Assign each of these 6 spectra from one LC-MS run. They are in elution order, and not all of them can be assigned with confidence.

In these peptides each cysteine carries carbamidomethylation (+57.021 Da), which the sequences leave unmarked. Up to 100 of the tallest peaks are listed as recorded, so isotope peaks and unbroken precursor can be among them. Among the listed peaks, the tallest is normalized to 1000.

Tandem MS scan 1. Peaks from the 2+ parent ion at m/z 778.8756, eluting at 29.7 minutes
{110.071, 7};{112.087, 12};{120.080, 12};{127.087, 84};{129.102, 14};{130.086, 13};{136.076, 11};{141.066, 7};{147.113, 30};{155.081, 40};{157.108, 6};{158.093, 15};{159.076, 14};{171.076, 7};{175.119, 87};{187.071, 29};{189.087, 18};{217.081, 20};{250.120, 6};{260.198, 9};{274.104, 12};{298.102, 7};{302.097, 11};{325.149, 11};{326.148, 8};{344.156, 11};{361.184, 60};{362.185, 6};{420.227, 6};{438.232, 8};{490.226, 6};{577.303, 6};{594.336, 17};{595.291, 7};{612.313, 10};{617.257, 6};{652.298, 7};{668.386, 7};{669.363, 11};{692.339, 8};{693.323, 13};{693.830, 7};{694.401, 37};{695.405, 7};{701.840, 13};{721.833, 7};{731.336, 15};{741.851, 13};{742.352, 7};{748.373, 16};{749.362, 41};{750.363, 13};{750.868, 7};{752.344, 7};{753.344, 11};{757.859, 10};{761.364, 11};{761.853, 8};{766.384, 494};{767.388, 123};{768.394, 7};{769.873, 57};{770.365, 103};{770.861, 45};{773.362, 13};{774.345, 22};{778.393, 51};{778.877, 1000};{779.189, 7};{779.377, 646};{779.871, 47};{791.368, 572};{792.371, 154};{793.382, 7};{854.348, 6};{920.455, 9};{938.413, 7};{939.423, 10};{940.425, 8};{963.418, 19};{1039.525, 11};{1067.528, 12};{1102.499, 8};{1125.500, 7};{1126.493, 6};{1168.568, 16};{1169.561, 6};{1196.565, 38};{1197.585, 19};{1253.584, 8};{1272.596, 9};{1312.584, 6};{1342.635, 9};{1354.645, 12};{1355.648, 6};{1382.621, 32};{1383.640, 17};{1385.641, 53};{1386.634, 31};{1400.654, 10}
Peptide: GPP[+15.9949]GLRGDPGFEGER
Est. probability: 75%
Runners-up: something else (25%)
Fragment annotation: p²⁺ = 778.877; p²⁺ 13C = 779.377; y7 = 791.368; b8 = 766.384; y7 13C = 792.371; b8 13C = 767.388; p-NH3²⁺ = 770.365; y1 = 175.119; a2 = 127.087; y3 = 361.184; p-H2O²⁺ = 769.873; y13-NH3 = 1385.641; p-NH3²⁺ 13C = 770.861; b8-NH3 = 749.362; b2 = 155.081; b12 = 1196.565; b14 = 1382.621; y13-NH3 13C = 1386.634; int EG = 187.071; y7-NH3 = 774.345; y9 = 963.418; b6 = 594.336; b8-H2O = 748.373; a12 = 1168.568; y1-NH3 = 158.093; int EG-CO = 159.076; y7-H2O = 773.362; b8-NH3 13C = 750.363; y13²⁺ = 701.840; y13-NH3²⁺ = 693.323; y14-NH3²⁺ = 741.851; imm F = 120.080; b11 = 1067.528; imm R-NH3 = 112.087; a14 = 1354.645; y3-NH3 = 344.156; a11 = 1039.525; b4 = 325.149; int P[+15.9949]GLRGD = 612.313; y12-NH3 = 1272.596; b10 = 920.455; b13 = 1253.584; b5 = 438.232; y10-NH3 = 1102.499; y14-NH3²⁺ 13C = 742.352; int P[+15.9949]G = 171.076; b8 13C2 = 768.394; y13-NH3²⁺ 13C = 693.830; y3 13C = 362.185; a14 13C = 1355.648; b3-H2O = 250.120; b6-NH3 = 577.303; y1-H2O = 157.108; int PGFEGE = 617.257; y4 = 490.226; b5-H2O = 420.227

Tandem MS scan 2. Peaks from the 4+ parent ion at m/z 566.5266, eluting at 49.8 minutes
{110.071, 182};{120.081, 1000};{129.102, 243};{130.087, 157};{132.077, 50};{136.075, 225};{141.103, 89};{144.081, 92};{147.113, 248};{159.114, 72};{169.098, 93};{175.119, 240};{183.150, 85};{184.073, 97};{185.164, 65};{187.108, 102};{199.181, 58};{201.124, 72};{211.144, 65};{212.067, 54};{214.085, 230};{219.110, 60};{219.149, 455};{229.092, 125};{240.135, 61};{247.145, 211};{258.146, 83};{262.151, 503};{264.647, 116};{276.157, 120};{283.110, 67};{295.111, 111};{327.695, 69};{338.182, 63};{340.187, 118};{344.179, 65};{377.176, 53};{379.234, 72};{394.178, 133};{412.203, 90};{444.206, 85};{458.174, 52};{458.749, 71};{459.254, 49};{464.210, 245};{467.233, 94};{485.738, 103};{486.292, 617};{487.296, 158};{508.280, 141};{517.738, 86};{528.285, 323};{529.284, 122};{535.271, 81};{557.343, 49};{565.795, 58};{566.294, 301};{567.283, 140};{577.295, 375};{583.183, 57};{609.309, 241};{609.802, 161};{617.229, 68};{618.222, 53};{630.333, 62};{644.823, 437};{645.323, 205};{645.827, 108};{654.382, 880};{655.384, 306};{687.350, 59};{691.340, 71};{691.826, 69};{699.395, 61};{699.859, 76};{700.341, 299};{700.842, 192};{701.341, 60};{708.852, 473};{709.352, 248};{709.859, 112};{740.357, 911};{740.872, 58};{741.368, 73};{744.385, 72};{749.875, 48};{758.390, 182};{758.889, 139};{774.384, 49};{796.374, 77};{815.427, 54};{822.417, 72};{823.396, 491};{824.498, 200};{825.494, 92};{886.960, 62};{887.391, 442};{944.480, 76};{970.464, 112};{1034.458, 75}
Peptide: NNFN[+0.9840]GSLVQASYQHEELRR
Est. probability: 90%
Runners-up: none
Modifications: deamidation on N4
Calculated monoisotopic mass: 2262.0778 Da
Intensity explained: 30%
Bond coverage: 8 of 18
Protein match: Thyrotropin-releasing hormone-degrading ectoenzyme (TRHDE, Q9UKU6)
Organism: Homo sapiens
Fragment annotation: imm F = 120.081; y11²⁺ = 708.852; y10²⁺ = 644.823; y11-NH3²⁺ = 700.341; y11²⁺ 13C = 709.352; y9²⁺ = 609.309; y1 = 175.119; imm Y = 136.075; y10²⁺ 13C = 645.323; y11-NH3²⁺ 13C = 700.842; imm H = 110.071; y12²⁺ = 758.390; y12²⁺ 13C = 758.889; b2 = 229.092; y11²⁺ 13C2 = 709.859; y10²⁺ 13C2 = 645.827; int GSL = 258.146; y11-H2O²⁺ = 699.859; y16²⁺ = 944.480; y6-NH3 = 822.417; b6-H2O = 617.229; y15²⁺ = 886.960; int GSL-H2O = 240.135; y11-NH3²⁺ 13C2 = 701.341; b2-NH3 = 212.067; b6-NH3 = 618.222; y12-NH3²⁺ = 749.875

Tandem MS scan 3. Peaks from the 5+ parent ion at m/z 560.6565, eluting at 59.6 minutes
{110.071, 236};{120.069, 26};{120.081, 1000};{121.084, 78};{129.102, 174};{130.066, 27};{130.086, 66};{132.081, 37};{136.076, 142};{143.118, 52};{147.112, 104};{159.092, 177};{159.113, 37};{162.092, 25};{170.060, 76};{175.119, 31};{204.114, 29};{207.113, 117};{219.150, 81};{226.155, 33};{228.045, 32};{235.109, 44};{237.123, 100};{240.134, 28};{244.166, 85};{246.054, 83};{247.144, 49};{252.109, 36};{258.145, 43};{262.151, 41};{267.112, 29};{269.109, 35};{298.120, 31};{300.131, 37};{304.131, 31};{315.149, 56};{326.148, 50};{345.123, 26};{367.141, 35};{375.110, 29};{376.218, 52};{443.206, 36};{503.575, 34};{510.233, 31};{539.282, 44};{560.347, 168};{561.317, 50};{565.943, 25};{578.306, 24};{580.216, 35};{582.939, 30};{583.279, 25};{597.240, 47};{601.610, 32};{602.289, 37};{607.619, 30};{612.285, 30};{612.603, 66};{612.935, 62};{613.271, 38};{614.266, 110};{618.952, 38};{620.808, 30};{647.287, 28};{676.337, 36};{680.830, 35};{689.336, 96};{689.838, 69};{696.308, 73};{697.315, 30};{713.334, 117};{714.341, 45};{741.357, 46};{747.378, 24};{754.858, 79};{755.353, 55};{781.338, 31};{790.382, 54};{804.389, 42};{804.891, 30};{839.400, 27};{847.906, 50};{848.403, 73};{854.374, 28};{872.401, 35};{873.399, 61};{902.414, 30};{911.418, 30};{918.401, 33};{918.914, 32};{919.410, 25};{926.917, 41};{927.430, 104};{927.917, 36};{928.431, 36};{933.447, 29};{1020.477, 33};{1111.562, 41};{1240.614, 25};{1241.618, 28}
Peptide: WQQGNVFSCS[-18.0106]VM[+15.9949]HEALHNHYTQK
Est. probability: 65%
Runners-up: WQQGNVFS[-18.0106]CSVM[+15.9949]HEALHNHYTQK (25%); something else (10%)
The peaks do not settle the modification site.
Fragment annotation under the best match: imm F = 120.081; imm H = 110.071; imm W = 159.092; y1-H2O = 129.102; imm Y = 136.076; b6 = 713.334; int FS-CO = 207.113; b5 = 614.266; y1 = 147.112; y7 = 927.430; y11²⁺ = 689.336; int VF-CO = 219.150; imm F 13C = 121.084; y17³⁺ = 696.308; y11²⁺ 13C = 689.838; y1-NH3 = 130.086; b2 = 315.149; y6 = 790.382; y3 = 376.218; int VF = 247.144; b5-NH3 = 597.240; b6 13C = 714.341; y4 = 539.282; int FS = 235.109; y2-NH3 = 258.145; y15²⁺ = 926.917; y9 = 1111.562; int QGN = 300.131; y7 13C = 928.431; int HN = 252.109; y5 = 676.337; b3 = 443.206; y11-NH3²⁺ = 680.830; y15-NH3²⁺ = 918.401; b2-NH3 = 298.120; y10-NH3²⁺ = 612.285; y10²⁺ = 620.808; y16³⁺ = 647.287; y10 13C = 1241.618; y10 = 1240.614

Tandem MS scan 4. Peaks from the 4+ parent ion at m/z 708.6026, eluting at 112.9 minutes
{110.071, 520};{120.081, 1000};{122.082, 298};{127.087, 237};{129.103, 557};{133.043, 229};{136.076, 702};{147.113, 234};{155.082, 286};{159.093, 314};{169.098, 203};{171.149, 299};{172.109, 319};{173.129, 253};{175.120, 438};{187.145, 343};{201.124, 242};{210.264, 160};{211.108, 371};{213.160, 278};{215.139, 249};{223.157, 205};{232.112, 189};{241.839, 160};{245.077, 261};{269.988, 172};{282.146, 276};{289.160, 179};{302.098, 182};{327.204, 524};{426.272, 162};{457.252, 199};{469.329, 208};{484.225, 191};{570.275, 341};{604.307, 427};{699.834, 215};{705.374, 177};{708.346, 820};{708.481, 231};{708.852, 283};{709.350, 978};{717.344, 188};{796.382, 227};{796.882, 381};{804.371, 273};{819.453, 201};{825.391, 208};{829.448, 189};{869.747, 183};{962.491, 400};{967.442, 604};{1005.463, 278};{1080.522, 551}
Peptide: VVQVLATDLDEGPN[+0.9840]GEIIYSFGSHNR
Est. probability: 90%
Runners-up: none
Modifications: deamidation on N14
Calculated monoisotopic mass: 2830.3774 Da
Intensity explained: 44%
Bond coverage: 10 of 25
Protein match: Protocadherin gamma-C3 (PCDHGC3, Q9UN70)
Organism: Homo sapiens
Fragment annotation: imm F = 120.081; imm Y = 136.076; y8 = 967.442; y9 = 1080.522; b3 = 327.204; imm H = 110.071; y1 = 175.120; y14²⁺ 13C = 796.882; y5 = 570.275; a2 = 171.149; int GP = 155.082; int VL = 213.160; y7 = 804.371; int DE = 245.077; int GP-CO = 127.087; y14²⁺ = 796.382; y8²⁺ = 484.225; y6 = 717.344; int DEG = 302.098; y2 = 289.160; b4 = 426.272

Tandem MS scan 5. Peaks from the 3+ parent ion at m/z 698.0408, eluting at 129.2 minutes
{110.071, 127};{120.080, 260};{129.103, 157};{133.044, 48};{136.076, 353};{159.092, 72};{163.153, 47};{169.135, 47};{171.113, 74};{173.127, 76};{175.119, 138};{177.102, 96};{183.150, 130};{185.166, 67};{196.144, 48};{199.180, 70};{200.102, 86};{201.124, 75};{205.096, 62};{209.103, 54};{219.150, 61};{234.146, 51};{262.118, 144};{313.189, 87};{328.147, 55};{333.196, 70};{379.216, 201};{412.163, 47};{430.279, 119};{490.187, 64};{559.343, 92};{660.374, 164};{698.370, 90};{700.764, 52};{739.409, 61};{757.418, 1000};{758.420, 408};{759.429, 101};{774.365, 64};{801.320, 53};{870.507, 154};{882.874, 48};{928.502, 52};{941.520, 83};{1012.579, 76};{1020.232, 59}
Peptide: GFGVAIVGN[+0.9840]YTAALPTEAALR
Est. probability: 90%
Runners-up: none
Modifications: deamidation on N9
Calculated monoisotopic mass: 2091.1001 Da
Intensity explained: 62%
Bond coverage: 8 of 20
Protein match: N-acetylmuramoyl-L-alanine amidase (PGLYRP2, Q96PD5)
Organism: Homo sapiens
Fragment annotation: y7 = 757.418; y7 13C = 758.420; imm Y = 136.076; imm F = 120.080; y7²⁺ = 379.216; y6 = 660.374; y8 = 870.507; b3 = 262.118; y1 = 175.119; y4 = 430.279; y7 13C2 = 759.429; a2 = 177.102; y10 = 1012.579; int VA = 171.113; b2 = 205.096; y7-H2O = 739.409

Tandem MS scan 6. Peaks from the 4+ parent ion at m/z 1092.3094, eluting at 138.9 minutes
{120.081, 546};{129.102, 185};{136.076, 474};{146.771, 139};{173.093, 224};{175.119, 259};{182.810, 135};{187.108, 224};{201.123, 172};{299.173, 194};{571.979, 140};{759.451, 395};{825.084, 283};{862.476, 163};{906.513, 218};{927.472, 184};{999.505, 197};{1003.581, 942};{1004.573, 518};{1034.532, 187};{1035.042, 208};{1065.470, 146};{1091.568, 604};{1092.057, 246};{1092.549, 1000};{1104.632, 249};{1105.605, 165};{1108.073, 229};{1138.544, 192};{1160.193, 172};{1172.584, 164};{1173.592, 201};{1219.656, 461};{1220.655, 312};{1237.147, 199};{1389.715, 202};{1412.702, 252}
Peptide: GLQVALEEFHKHPPVQWAFQETSVESAVDTPFPAGIFVR via the M+2 peak
Est. probability: 90%
Runners-up: none
Modifications: none
Calculated monoisotopic mass: 4363.2066 Da
Intensity explained: 43%
Bond coverage: 10 of 38
Protein match: Retinoic acid receptor responder protein 2 (RARRES2, Q99969)
Organism: Homo sapiens
Fragment annotation: y9 = 1003.581; imm F = 120.081; y11 = 1219.656; y7 = 759.451; y11 13C = 1220.655; y1 = 175.119; y10 = 1104.632; b19²⁺ = 1108.073; int SV = 187.108; y8 = 906.513; b18²⁺ 13C = 1035.042; b12 = 1389.715; b3 = 299.173; b18²⁺ = 1034.532

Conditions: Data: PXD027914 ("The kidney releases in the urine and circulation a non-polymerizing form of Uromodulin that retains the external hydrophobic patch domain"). Origin (species): Homo sapiens. The study asks whether a non-polymerizing form of uromodulin that keeps the external hydrophobic patch (THP+EHP) exists in urine and serum. Uromodulin was immunoprecipitated from human urine (after removing polymerizing THP) or from serum and digested with trypsin or chymotrypsin to map its C terminus by LC-MS/MS with different fragmentation modes. Sample conditions: material: urine; method: Orbitrap Exploris 480, FAIMS 3 compensation voltages, 180 min gradient. The digestion used trypsin. Fragmentation was done with HCD.